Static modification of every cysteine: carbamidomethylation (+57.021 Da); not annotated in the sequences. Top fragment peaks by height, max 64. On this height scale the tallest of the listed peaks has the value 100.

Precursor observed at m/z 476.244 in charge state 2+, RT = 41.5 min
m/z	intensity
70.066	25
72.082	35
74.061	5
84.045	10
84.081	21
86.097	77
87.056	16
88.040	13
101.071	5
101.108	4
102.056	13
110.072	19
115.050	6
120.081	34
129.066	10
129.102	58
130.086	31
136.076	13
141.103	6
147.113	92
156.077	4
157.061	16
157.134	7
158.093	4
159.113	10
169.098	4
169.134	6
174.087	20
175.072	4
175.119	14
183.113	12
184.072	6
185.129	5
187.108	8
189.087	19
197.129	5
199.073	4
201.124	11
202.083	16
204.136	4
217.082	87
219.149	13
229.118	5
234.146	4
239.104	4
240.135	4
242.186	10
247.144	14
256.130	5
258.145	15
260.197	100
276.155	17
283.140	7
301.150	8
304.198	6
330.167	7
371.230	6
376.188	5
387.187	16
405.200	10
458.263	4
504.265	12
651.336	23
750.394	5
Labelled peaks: immonium V 72.082 | immonium E-H2O 84.045 | immonium K-NH3 84.081 | a1 87.056 | immonium K 101.108 | immonium E 102.056 | immonium F 120.081 | y1-H2O 129.102 | y1-NH3 130.086 | y1 147.113 | a2 174.087 | b2-H2O 184.072 | b2 202.083 | y2-H2O 258.145 | y2 276.155 | b3-H2O 283.140 | b3 301.150 | int(FVE) 376.188 | y3-H2O 387.187 | y3 405.200 | y4 504.265 | y5 651.336 | y6 750.394
Top candidate: NSVFVEEK
Certainty: very strong, 99%
Competing matches: none in contention
Mods: none
Elemental formula: C42H66N10O15
Matched intensity: 45%
Species: Caenorhabditis elegans

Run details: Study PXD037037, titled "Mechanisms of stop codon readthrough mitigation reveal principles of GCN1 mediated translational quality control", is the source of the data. The study covers Caenorhabditis elegans and Homo sapiens. Enzyme: trypsin. Mass spectrometer: Q Exactive HF. Fragmentation method: HCD.